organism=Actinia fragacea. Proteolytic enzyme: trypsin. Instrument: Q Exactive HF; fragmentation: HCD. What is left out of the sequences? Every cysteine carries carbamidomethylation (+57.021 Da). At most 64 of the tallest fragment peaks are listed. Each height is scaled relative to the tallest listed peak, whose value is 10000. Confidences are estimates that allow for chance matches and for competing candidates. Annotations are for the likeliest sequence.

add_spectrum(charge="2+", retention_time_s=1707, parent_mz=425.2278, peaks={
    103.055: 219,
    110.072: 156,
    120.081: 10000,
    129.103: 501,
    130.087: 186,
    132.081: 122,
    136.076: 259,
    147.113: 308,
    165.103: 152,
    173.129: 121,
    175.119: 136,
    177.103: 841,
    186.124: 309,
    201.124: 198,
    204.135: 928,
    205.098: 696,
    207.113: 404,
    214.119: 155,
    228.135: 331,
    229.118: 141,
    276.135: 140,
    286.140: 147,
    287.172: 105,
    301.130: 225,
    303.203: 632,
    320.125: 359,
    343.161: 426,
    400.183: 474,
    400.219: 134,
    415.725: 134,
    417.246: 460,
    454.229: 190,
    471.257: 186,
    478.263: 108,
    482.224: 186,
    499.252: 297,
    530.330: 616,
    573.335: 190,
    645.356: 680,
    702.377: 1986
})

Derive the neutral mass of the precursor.
In daltons, 848.441, from (m/z − 1.00728) × 2.

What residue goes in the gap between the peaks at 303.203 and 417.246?
The separation is 114.043, consistent with asparagine (N) at residue mass 114.043.

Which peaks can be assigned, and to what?
y1 +K 147.113; y2 +G 204.135; y3 +V 303.203; y4 +N 417.246; y5 +L 530.330; y6 +D 645.356; y7 +G 702.377; b2 +FG 205.098; b3 +D 320.125; y1-H2O 129.103; y1-NH3 130.087; y2-H2O 186.124; y4-NH3 400.219; a2 177.103; int DL-CO 201.124; int NV 214.119; int LN 228.135; int DL 229.118; int GDL 286.140; int DLN 343.161; int GDLN 400.183; immonium F 120.081

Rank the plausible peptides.
1. FGDLNVGK	0.99

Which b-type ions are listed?
b2 and b3.

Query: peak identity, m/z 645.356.
m/z 645.356 is labelled y6, which refers to the last 6 residues (DLNVGK), charge 1+.

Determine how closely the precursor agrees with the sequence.
By calculation the m/z is 425.2269, which means an error of +2.2 ppm.

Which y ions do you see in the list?
y1, y2, y3, y4, y5, y6 and y7.